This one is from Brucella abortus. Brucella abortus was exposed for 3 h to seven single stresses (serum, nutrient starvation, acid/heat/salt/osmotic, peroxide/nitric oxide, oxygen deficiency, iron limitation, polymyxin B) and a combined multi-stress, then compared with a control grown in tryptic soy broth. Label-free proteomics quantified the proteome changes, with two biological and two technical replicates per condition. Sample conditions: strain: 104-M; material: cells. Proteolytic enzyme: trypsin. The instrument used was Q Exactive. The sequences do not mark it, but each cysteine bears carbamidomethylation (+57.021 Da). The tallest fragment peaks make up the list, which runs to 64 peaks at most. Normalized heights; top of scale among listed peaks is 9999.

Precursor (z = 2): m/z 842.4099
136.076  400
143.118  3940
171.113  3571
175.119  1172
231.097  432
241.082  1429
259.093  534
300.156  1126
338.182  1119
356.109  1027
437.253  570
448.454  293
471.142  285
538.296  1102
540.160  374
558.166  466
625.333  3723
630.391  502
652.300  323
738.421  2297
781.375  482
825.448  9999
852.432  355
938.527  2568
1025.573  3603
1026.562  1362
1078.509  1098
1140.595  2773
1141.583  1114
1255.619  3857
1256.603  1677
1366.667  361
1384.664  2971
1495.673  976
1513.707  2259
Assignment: AVEEDDSISLSTVYR
Match confidence: firm
Formula: C71H114N18O29; Mass error: +3.2 ppm; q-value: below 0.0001; Protein: Ferric uptake regulation protein (fur, P0C106); Residues: 48-62; Organism: Brucella abortus
Ions assigned:
| m/z | ion |
|---|---|
| 175.119 | y1 |
| 338.182 | y2 |
| 437.253 | y3 |
| 538.296 | y4 |
| 625.333 | y5 |
| 738.421 | y6 |
| 825.448 | y7 |
| 938.527 | y8 |
| 1025.573 | y9 |
| 1140.595 | y10 |
| 1255.619 | y11 |
| 1384.664 | y12 |
| 1513.707 | y13 |
| 171.113 | b2 |
| 300.156 | b3 |
| 1366.667 | y12-H2O |
| 143.118 | a2 |
| 231.097 | EE-CO internal |
| 241.082 | EE-H2O internal |
| 259.093 | EE internal |
| 136.076 | imm. Y |